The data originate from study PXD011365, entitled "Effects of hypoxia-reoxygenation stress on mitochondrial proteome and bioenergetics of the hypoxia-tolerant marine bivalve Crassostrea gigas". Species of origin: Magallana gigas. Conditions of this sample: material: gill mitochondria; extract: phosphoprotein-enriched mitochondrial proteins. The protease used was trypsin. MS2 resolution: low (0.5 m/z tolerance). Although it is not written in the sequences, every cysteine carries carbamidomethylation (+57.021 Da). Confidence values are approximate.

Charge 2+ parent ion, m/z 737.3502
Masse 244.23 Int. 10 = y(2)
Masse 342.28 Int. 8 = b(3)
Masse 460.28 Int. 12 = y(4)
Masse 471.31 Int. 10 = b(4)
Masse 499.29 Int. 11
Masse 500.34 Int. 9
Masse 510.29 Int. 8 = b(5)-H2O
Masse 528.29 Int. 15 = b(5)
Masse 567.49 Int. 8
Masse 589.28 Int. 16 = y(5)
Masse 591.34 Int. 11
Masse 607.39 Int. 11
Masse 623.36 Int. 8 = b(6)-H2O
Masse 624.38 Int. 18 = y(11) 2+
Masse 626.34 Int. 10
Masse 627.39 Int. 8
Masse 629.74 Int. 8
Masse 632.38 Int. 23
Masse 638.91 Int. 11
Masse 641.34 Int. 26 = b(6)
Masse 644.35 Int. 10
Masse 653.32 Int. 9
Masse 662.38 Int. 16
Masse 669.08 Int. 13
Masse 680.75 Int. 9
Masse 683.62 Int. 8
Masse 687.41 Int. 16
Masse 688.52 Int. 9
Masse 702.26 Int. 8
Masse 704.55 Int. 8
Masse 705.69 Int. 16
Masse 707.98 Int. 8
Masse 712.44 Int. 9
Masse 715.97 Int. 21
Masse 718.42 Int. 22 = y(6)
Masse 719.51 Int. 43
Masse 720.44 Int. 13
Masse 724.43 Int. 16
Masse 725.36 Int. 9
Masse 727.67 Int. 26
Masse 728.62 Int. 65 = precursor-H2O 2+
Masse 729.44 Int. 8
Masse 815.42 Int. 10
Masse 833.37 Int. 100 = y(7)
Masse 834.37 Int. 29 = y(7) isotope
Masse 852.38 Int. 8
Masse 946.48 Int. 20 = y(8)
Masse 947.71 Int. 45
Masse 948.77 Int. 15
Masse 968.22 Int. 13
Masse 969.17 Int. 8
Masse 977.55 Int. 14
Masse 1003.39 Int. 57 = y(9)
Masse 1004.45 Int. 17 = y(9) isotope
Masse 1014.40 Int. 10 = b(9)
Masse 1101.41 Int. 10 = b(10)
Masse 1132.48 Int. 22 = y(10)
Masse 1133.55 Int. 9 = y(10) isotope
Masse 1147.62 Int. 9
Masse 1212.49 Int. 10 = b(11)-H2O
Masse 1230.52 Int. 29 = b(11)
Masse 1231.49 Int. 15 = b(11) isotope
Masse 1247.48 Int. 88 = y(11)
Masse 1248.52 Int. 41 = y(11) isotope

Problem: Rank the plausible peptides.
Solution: LIDEGIDEESEPK (confident, 99%)

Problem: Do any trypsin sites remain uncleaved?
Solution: None.